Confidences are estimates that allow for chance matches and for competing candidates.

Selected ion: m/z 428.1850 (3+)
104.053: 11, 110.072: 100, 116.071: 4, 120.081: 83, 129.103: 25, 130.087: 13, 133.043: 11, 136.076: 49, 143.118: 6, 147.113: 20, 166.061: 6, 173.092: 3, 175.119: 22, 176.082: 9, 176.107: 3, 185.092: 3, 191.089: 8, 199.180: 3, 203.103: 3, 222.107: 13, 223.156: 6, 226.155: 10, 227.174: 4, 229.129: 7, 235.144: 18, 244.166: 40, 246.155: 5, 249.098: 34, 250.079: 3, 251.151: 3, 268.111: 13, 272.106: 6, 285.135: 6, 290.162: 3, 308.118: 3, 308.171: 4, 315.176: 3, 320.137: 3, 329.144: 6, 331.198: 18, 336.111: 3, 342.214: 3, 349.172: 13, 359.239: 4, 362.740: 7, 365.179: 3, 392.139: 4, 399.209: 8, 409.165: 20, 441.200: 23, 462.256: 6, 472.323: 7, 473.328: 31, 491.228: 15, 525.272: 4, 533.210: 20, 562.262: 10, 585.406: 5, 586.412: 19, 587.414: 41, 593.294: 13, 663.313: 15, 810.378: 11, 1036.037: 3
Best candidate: MGM(+15.99)HFTAC(+57.02)SPK - likely; else M(+15.99)GMHFTAC(+57.02)SPK - long shot
Protein: Ornithine carbamoyltransferase (argF, S6A930)
Matched peaks for the first candidate:
104.053 Imm-M
110.072 Imm-H
120.081 Imm-F
129.103 y1-H2O
130.087 y1-NH3
133.043 Imm-C(cam)
147.113 y1
226.155 y2-H2O
244.166 y2
272.106 b3-CH4SO
331.198 y3
409.165 b4-CH4SO
491.228 y4
562.262 y5
663.313 y6
810.378 y7

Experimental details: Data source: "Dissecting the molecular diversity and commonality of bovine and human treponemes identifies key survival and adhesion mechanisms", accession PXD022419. The sample: organism: Treponema pedis; material: cell pellet. The protein sample was treated with trypsin for digestion. MS/MS acquired on Q Exactive.